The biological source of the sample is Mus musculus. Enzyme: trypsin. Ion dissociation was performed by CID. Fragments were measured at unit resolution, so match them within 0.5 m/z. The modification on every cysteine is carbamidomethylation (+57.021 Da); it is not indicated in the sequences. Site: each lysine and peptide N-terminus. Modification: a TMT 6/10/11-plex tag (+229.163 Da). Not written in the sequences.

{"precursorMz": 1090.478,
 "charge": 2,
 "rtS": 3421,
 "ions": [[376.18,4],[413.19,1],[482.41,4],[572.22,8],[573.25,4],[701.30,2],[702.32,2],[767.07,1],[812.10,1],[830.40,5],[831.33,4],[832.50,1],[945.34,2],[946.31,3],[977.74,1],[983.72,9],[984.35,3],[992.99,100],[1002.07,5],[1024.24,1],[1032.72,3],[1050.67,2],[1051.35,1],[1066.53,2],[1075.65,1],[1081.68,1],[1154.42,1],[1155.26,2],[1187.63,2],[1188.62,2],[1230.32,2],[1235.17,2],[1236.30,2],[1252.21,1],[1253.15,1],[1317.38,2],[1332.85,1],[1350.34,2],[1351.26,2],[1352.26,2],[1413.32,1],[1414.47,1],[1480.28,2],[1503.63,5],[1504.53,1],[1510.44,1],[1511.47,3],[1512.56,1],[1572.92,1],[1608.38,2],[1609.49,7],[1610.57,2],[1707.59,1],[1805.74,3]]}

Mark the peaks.
376.18 is y1; 572.22 is y3; 701.30 is y4; 830.40 is y5; 945.34 is y6; 992.99 is b7; 1350.34 is b10; 1608.38 is b12; 413.19 is b3-H3PO4; 1510.44 is b12-H3PO4; 1351.26 is b10 isotope

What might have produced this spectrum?
GGS(+79.97)S(+79.97)GEELEDEEPVK, near certain

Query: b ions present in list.
b7, b10 and b12.

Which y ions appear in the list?
y1, y3, y4, y5 and y6.